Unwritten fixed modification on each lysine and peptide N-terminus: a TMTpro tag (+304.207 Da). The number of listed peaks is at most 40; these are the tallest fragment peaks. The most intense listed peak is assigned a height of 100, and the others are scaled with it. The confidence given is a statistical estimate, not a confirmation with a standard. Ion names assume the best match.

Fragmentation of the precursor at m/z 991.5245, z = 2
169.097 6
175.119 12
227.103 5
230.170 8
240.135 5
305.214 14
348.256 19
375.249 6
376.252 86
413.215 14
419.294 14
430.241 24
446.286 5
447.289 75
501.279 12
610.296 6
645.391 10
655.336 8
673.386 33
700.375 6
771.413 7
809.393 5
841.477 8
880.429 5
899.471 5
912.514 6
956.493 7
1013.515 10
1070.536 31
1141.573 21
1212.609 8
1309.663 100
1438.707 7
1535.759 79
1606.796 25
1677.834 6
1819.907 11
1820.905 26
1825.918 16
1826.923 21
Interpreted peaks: 175.119 (y1) | 430.241 (y4) | 501.279 (y5) | 700.375 (y7) | 771.413 (y8) | 899.471 (y10) | 956.493 (y11) | 1013.515 (y12) | 1070.536 (y13) | 1141.573 (y14) | 1212.609 (y15) | 1309.663 (y16) | 655.336 (y16²⁺) | 1438.707 (y17) | 1535.759 (y18) | 1606.796 (y19) | 376.252 (b1) | 447.289 (b2) | 673.386 (b4) | 841.477 (b6) | 912.514 (b7) | 413.215 (y4-NH3) | 348.256 (a1) | 419.294 (a2) | 645.391 (a4) | 169.097 (int. AP) | 227.103 (int. PE) | 240.135 (int. PAA) | 305.214 (cleaved tag)
Sequence: AAPEPAAGGGGAAAQAPSAR
Match confidence: 0.99
Modifications: only the fixed ones
Theoretical neutral mass: 1981.0302 Da
Error: +2.1 ppm
Intensity explained: 85%
Cleavages seen: 15 of 19
From protein: Cardiolipin synthase (CMP-forming) (Crls1, Q80ZM8)
Location: 75-94
Protein's organism: Mus musculus
Precursor neutral mass: 1981.034 Da

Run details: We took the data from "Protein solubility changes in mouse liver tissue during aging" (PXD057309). Species: Mus musculus. Experimental condition: run type: fraction series; material: liver; fraction: 15. The protein sample was treated with trypsin for digestion. Spectra were recorded on Orbitrap Exploris 480 using HCD fragmentation.